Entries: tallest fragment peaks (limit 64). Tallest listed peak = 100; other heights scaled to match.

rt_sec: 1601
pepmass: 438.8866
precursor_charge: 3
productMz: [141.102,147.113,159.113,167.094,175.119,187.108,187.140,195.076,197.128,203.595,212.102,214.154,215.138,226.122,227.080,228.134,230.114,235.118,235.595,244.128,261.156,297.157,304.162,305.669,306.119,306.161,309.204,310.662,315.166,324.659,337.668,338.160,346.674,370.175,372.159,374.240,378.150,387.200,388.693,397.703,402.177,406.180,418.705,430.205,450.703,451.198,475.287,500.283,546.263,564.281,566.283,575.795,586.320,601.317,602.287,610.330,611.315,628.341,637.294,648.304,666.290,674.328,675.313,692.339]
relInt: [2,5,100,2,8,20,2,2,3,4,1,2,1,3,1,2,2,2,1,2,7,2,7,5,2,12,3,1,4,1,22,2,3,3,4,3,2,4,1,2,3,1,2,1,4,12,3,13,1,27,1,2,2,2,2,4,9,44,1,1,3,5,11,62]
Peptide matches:
  (cam)-M(ox)QHLEQTLNK: 25%
  M(ox)QH(cam)LEQTLNK: 15%
The fragments leave the site open.
Peak labels for the first candidate: {"y1": 147.11, "b3-NH3++": 227.08, "b3++": 235.60, "y2-NH3": 244.13, "y2": 261.16, "y3": 374.24, "b3-CH4SO": 406.18, "y4": 475.29, "y5-NH3": 586.32}

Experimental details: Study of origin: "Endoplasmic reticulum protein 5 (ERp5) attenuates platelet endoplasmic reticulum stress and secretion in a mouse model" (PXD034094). Source organism: Mus musculus. Sample details: genotype: wild type; material: platelet releasate; treatment: thrombin 0.5 U/ml; time: 5 min; sex: male. The peptides come from proteins digested with trypsin. Spectra were acquired by HCD fragmentation; the instrument was Q Exactive HF.